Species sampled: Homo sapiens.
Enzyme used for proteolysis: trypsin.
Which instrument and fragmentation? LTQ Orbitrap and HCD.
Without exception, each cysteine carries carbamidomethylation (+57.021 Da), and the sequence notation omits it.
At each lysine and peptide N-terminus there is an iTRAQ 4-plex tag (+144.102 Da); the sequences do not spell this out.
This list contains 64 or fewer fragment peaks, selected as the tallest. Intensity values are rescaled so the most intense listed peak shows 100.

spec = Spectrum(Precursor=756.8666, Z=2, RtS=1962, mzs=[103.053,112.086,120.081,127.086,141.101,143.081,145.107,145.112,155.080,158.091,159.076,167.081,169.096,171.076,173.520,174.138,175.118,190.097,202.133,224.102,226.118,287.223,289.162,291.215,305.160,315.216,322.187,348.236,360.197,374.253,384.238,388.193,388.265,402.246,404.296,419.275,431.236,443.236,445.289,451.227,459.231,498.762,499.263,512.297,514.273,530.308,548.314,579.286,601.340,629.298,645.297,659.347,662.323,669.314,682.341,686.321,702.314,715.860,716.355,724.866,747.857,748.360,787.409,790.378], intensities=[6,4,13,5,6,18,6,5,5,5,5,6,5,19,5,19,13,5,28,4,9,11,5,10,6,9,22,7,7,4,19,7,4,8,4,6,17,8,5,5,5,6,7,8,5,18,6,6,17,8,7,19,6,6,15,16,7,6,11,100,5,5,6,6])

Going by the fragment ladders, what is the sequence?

Charge 2+ and m/z 756.8666 put the neutral mass of the precursor at 1511.719 Da.

y-ion ladder, read starting at the C-terminus, from H2O plus a proton (19.018):
y1 175.118: +156.100 = R
y2 322.187: +147.069 = F
y3 451.227: +129.040 = E
y4 579.286: +128.059 = Q
How far from the last y ion to MH+? 933.44 = a gap that this step does not resolve

b ladder from the N-terminus, baseline proton = 1.007:
b1 202.133: +201.126 = G with the terminal +144.10
b2 315.216: +113.083 = L/I
b3 402.246: +87.030 = S
b4 530.308: +128.062 = Q
b5 659.347: +129.039 = E
b6 787.409: +128.062 = Q

Between the cleavages of b 787.409 and y 579.286, by the precursor mass: 147.04 = M(+15.99)

The matched peptide is GISQEQM(+15.99)QEFR, calculated mass 1511.716 Da. Telling L from I takes more than these masses.

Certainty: almost certain, 99%
Identified fragments: 175.118: y1, 322.187: y2, 451.227: y3, 579.286: y4, 202.133: b1, 315.216: b2, 402.246: b3, 530.308: b4, 659.347: b5, 787.409: b6, 158.091: y1-NH3, 305.160: y2-NH3, 662.323: y5-CH4SO, 790.378: y6-CH4SO, 384.238: b3-H2O, 512.297: b4-H2O, 174.138: a1, 287.223: a2, 374.253: a3, 724.866: p-CH4SO 2+, 747.857: p-H2O 2+, 748.360: p-NH3 2+, 112.086: imm. R-NH3, 120.081: imm. F, 145.107: whole tag